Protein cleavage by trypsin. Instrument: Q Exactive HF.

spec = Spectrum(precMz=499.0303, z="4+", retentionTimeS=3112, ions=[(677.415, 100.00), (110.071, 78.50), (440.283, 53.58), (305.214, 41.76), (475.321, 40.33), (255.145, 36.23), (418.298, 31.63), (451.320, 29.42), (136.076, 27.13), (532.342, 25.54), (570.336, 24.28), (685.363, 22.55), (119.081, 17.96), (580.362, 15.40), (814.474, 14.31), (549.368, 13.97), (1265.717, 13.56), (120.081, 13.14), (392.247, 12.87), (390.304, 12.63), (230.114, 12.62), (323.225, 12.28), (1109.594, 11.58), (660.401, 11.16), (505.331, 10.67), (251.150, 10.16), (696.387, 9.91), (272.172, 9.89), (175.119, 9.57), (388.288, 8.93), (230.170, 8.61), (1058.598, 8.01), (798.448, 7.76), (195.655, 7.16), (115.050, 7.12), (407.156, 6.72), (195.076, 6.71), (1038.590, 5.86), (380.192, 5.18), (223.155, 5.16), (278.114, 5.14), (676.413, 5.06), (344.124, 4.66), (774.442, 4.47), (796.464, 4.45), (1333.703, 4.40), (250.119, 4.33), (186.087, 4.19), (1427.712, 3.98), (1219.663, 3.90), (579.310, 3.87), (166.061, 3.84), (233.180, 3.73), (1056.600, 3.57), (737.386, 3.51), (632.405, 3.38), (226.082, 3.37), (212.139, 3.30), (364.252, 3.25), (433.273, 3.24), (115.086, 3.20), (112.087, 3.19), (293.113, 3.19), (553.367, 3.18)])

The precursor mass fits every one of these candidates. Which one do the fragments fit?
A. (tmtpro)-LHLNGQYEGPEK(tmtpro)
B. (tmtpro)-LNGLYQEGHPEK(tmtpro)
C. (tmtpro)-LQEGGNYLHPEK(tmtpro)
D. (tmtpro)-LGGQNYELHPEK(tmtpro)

The answer is (tmtpro)-LGGQNYELHPEK(tmtpro), option D. Count the b and y ions that match: 4 for A, 6 for B, 5 for C and 12 for D.

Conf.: almost certain
Explained peaks: 451.320 is y1, 580.362 is y2, 677.415 is y3, 814.474 is y4, 1056.600 is y6, 1219.663 is y7, 1333.703 is y8, 418.298 is b1, 475.321 is b2, 532.342 is b3, 660.401 is b4, 774.442 is b5, 796.464 is y4-H2O, 1038.590 is y6-H2O, 390.304 is a1, 632.405 is a4, 115.050 is internal-GG, 186.087 is internal-GQ, 223.155 is internal-LH-CO, 250.119 is internal-NY-CO, 251.150 is internal-LH, 278.114 is internal-NY, 293.113 is internal-YE, 380.192 is internal-ELH, 407.156 is internal-NYE, 110.071 is imm. H, 136.076 is imm. Y, 305.214 is whole tag